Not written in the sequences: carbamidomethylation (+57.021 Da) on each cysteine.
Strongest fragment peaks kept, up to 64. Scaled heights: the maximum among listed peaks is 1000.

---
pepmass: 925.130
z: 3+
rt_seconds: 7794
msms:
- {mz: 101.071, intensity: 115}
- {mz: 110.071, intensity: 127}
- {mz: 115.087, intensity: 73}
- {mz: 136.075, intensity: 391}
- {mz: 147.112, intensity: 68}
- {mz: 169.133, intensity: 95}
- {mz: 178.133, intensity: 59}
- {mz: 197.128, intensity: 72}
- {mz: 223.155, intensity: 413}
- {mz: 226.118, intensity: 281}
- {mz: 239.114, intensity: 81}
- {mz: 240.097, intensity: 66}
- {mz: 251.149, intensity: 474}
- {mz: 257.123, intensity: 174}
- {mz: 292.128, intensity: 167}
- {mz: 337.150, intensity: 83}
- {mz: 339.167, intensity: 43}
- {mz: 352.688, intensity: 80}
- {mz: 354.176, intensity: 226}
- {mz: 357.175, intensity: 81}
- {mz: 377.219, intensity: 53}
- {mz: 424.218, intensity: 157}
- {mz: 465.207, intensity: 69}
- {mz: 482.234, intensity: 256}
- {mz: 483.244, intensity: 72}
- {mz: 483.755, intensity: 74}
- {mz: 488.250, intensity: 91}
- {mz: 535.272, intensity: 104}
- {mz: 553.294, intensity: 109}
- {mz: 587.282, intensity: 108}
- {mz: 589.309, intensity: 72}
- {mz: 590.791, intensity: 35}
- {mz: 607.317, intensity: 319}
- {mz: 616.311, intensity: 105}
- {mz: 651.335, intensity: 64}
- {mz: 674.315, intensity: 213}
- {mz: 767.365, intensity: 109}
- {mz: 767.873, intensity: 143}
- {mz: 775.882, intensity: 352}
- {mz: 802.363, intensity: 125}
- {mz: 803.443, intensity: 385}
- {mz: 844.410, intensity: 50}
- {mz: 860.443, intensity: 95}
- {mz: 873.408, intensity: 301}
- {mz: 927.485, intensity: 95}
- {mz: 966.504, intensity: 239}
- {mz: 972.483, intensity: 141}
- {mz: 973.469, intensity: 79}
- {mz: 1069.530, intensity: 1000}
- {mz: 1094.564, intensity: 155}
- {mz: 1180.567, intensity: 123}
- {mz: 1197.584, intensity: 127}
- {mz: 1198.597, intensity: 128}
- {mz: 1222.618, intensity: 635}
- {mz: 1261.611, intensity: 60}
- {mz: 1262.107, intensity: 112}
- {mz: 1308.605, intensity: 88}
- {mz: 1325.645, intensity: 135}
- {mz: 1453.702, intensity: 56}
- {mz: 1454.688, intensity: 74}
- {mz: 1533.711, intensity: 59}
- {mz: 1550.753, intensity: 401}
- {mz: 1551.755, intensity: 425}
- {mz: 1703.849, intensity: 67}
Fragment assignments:
ion	m/z
y1	147.112
y4	424.218
y5	587.282
y6	674.315
y7	802.363
y8	873.408
y9	972.483
y10	1069.530
y10^2	535.272
y11	1197.584
y12	1325.645
y13	1453.702
y14	1550.753
y14^2	775.882
y23^2	1261.611
b2	251.149
b6	607.317
b7^2	352.688
b8	803.443
b9	966.504
b9^2	483.755
b10	1094.564
b11	1222.618
b15	1703.849
y11-NH3	1180.567
y11-NH3^2	590.791
y12-NH3	1308.605
y14-NH3	1533.711
y14-NH3^2	767.365
b6-H2O	589.309
b12-H2O^2	651.335
a2	223.155
int. PV-CO	169.133
int. PV	197.128
int. QP	226.118
int. QQ	257.123
int. YQ	292.128
int. QQP	354.176
int. PTSA	357.175
int. QQPQ	482.234
int. PVYQ	488.250
int. PTSAPV	553.294
int. PVYQQ	616.311
immonium Q	101.071
immonium H	110.071
immonium Y	136.075
y14-NH3^2 13C	767.873
y11 13C	1198.597
y23^2 13C	1262.107
y14 13C	1551.755
Rank 1: HIPTSAPVYQQPQQQPVAQSYGGYK as its M+1 isotope
Confidence: 90%
Modified residues: none
Molecular formula: C125H186N34O38
Bonds covered: 18 of 24
Source protein: LIM and SH3 domain protein 1 (LASP1, Q14847)
Residues the ladder does not order: H1-I2, P3-A6, G22-Y24

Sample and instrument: Source organism: Homo sapiens. Experimental condition: fraction: 06. The peptide ions were fragmented by HCD.